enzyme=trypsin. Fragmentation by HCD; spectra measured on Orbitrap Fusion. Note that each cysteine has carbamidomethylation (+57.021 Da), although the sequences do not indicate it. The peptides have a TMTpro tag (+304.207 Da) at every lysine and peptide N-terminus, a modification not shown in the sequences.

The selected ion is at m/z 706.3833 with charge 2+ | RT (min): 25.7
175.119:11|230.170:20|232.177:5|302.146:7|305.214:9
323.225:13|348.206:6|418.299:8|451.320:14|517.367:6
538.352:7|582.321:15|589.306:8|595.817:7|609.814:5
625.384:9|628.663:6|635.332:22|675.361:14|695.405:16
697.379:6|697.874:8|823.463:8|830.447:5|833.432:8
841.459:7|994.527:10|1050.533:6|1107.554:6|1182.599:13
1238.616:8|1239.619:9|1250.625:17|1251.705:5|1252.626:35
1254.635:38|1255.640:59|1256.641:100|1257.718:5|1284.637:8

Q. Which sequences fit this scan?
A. GGYLQGNVSGR (confidence 99%)

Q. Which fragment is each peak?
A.
y1+ 175.12
y3-NH3+ 302.15
tag ion 305.21
b3+ 582.32
y6+ 589.31
b4+ 695.41
prec-H2O++ 697.38
prec-NH3++ 697.87
b5+ 823.46
y8+ 830.45
b7+ 994.53
y10+ 1050.53

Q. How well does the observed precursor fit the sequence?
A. The calculated m/z comes out at 706.3843, for an error of -1.4 ppm.

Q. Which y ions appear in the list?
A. y1, y6, y8 and y10.

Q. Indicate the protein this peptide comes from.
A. Solute carrier family 7 member 11 (Slc7a11, A0ABK0LY33), residues 48 to 58 (other genes whose proteins hold it: 1).

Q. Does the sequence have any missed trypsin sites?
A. No missed sites.